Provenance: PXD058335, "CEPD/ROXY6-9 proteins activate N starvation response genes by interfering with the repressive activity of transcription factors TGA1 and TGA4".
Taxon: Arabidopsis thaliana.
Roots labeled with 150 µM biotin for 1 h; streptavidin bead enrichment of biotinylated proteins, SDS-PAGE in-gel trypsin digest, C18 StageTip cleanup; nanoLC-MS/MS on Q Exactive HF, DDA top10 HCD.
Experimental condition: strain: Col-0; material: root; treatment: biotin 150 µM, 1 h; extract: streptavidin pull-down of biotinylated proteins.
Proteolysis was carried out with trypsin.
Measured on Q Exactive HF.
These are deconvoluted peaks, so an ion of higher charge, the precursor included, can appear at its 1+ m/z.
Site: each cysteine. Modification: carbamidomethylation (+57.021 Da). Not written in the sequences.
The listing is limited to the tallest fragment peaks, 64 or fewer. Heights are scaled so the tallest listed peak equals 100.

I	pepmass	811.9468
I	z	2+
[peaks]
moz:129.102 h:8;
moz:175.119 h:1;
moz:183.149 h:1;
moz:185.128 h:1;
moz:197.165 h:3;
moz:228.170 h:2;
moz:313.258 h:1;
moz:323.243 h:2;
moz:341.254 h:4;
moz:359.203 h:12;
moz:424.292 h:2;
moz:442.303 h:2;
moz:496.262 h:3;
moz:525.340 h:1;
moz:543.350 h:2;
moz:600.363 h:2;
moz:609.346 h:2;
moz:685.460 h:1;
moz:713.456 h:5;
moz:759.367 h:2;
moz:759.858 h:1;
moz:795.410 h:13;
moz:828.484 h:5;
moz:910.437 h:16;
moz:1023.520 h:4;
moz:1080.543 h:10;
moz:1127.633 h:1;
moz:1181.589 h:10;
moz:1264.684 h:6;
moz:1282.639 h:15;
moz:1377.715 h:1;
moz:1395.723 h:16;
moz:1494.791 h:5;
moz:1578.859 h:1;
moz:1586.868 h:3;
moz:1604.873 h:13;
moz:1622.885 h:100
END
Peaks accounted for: {"175.119": "y1", "228.170": "b2", "313.258": "a3", "323.243": "b3-H2O", "341.254": "b3", "359.203": "y3", "424.292": "b4-H2O", "442.303": "b4", "496.262": "y4", "525.340": "b5-H2O", "543.350": "b5", "609.346": "y5", "685.460": "a7", "713.456": "b7", "795.410": "y7", "828.484": "b8", "910.437": "y8", "1023.520": "y9", "1080.543": "y10", "1127.633": "b11", "1181.589": "y11", "1264.684": "b12", "1282.639": "y12", "1377.715": "y13-H2O", "1395.723": "y13", "1494.791": "y14", "1622.885": "prec"}
Potential peptides:
1) KVLTTGIN[+0.9840]GELHPSR - secure, 99%
Modified residues: deamidation on N8; Chemical formula: C70H119N21O23; Error: +0.2 ppm; Share of listed intensity explained: 87%; Cleavages seen: 12 of 14; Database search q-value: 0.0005